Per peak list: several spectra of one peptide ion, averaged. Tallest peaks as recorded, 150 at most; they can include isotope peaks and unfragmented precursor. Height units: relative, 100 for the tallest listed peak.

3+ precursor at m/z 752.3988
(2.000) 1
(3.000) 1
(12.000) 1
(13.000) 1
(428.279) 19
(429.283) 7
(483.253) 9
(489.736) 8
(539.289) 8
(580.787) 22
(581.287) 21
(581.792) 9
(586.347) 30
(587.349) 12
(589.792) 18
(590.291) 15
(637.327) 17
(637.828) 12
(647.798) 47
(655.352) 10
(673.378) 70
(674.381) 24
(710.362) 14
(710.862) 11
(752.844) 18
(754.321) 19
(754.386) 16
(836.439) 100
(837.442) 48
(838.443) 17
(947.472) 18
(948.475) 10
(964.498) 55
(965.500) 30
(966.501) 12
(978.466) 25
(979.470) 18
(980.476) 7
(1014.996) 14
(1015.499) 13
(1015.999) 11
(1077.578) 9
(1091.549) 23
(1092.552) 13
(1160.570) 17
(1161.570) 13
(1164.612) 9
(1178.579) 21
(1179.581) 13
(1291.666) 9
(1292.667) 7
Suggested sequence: ILWANHGDAISIQYSGTPALK (0.90)
Molecular formula: C103H159N27O30 | Calculated monoisotopic mass: 2254.1746 Da | Matched intensity: 87% | Cleavages seen: 9 of 20
Peak labels: 428.279: y(4) | 586.347: y(6) | 673.378: y(7) | 836.439: y(8) | 964.498: y(9) | 1077.578: y(10) | 539.289: y(10)++ | 1164.612: y(11) | 1014.996: y(19)++ | 978.466: b(9) | 489.736: b(9)++ | 1091.549: b(10) | 1178.579: b(11) | 589.792: b(11)++ | 1291.666: b(12) | 710.362: b(13)++ | 947.472: y(9)-NH3 | 1160.570: b(11)-H2O | 580.787: b(11)-H2O++ | 637.327: b(12)-H2O++ | 429.283: y(4) M+1 | 581.287: b(11)-H2O++ M+1 | 581.792: b(11)-H2O++ M+2 | 587.349: y(6) M+1 | 590.291: b(11)++ M+1 | 637.828: b(12)-H2O++ M+1 | 674.381: y(7) M+1 | 710.862: b(13)++ M+1 | 837.442: y(8) M+1 | 838.443: y(8) M+2 | 948.475: y(9)-NH3 M+1 | 965.500: y(9) M+1 | 966.501: y(9) M+2 | 979.470: b(9) M+1 | 980.476: b(9) M+2 | 1015.499: y(19)++ M+1 | 1015.999: y(19)++ M+2 | 1092.552: b(10) M+1 | 1161.570: b(11)-H2O M+1 | 1179.581: b(11) M+1 | 1292.667: b(12) M+1

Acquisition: Sample: Zea mays. How were the ions fragmented? By CID.